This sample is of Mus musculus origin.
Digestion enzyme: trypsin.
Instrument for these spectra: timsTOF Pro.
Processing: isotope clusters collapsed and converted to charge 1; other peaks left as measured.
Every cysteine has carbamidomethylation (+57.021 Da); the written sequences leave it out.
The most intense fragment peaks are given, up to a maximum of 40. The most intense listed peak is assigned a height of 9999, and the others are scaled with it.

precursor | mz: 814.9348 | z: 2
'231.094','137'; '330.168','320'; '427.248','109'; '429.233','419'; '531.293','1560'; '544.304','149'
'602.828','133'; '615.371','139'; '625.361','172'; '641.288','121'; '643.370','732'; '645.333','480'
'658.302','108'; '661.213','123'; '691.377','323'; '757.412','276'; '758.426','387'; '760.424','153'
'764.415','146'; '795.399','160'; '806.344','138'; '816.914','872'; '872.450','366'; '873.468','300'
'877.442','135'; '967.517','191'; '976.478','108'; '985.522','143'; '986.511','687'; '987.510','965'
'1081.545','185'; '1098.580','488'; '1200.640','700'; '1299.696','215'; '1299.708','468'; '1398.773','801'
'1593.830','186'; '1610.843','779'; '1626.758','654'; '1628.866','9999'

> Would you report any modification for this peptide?
Reportable modification: yes; hydroxyisobutyrylation on K5.

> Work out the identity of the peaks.
  531.29 y4
  645.33 y5 +N
  758.43 y6 +L
  872.45 y7 +N
  986.51 y8 +N
  1200.64 y9 +K[hydroxyisobutyryl]
  1299.71 y10 +V
  1398.77 y11 +V
  764.42 y12++ +E
  231.09 b2 +TE
  330.17 b3 +V
  429.23 b4 +V
  643.37 b5 +K[hydroxyisobutyryl]
  757.41 b6 +N
  1098.58 b9 +NLN
  691.38 y11-NH3++
  625.36 b5-H2O
  967.52 b8-NH3
  1081.55 b9-NH3
  615.37 a5
  1628.87 parent

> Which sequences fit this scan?
TEVVK[hydroxyisobutyryl]NNLNPTWK [high]

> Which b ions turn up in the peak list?
b2, b3, b4, b5, b6 and b9.

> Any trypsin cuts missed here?
None.

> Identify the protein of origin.
Copine-1 (Cpne1, Q8C166), residues 177 to 189.

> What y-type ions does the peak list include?
y4, y5, y6, y7, y8, y9, y10, y11 and y12.